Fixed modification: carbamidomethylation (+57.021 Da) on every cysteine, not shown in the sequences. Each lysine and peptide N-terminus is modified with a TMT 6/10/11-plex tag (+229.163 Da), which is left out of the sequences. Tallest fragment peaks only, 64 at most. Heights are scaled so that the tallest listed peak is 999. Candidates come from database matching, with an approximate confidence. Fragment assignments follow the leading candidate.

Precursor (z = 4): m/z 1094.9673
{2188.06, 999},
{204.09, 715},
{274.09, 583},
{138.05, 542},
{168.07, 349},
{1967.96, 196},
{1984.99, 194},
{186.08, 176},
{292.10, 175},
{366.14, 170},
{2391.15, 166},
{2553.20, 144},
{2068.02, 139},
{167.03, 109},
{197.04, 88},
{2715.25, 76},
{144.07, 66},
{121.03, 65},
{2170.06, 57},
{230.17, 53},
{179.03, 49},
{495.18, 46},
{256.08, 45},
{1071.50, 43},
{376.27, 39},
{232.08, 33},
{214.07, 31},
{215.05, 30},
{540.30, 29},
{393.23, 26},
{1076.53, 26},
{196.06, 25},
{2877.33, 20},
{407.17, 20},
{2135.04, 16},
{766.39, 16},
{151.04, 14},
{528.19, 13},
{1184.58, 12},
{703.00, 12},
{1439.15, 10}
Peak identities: 138.05 ox HexNAc fragment, 144.07 ox HexNAc fragment, 168.07 ox HexNAc-2H2O, 186.08 ox HexNAc-H2O, 204.09 ox HexNAc, 230.17 whole tag, 274.09 ox NeuAc-H2O, 292.10 ox NeuAc, 366.14 ox HexHexNAc, 376.27 y1, 393.23 b1, 528.19 ox Hex2HexNAc, 540.30 b2, 766.39 y4, 1071.50 y7, 1184.58 y8, 1439.15 Y5^2, 1984.99 Y0, 2188.06 Y1, 2391.15 Y2, 2553.20 Y3, 2715.25 Y4
Assignment: YFFNLSSMTCEK carrying about 2392 Da of N-glycan of unsettled composition
Probability correct: 90%
Next best: none in contention

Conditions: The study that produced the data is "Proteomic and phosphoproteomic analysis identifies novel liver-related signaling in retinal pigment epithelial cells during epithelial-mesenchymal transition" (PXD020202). Sample source (organism): Homo sapiens. Digestion: trypsin. The instrument in this experiment was Q Exactive. The software merged each recognised isotope cluster into one peak at charge 1.